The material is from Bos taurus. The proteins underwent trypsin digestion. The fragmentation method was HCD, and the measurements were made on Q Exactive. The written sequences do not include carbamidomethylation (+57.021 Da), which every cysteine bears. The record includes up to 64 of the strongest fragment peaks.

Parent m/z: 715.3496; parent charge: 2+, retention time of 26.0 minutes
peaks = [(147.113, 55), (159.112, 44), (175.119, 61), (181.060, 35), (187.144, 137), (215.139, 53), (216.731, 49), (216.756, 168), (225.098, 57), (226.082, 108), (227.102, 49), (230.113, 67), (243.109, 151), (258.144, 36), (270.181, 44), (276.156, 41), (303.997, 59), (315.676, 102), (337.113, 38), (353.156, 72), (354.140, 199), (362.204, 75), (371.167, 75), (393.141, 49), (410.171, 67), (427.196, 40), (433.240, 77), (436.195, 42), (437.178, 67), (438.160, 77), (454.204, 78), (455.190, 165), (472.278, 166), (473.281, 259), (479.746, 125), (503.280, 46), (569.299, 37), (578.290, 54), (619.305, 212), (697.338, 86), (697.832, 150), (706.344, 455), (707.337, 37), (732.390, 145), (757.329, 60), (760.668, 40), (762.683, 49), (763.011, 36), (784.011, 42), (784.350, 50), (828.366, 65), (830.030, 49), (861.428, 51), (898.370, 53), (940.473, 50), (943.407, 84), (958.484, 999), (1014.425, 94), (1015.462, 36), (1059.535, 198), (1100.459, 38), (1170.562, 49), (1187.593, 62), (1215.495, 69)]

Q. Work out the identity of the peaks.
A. y_1 (147.113) | b_2-H2O (225.098) | b_2-NH3 (226.082) | int. PE (227.102) | int. QT (230.113) | b_2 (243.109) | y_2-NH3 (258.144) | b_3-H2O (353.156) | b_3-NH3 (354.140) | y_3 (362.204) | b_3 (371.167) | y_4 (433.240) | b_4-H2O (454.204) | b_4-NH3 (455.190) | y_9 2+ (479.746) | y_6 (619.305) | parent-H2O 2+ (706.344) | y_7 (732.390) | y_8 (861.428) | y_9-H2O (940.473) | y_9 (958.484) | y_10 (1059.535) | y_11-NH3 (1170.562) | y_11 (1187.593)

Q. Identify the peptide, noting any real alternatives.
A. QNQTPELGEASQK
How sure: almost certain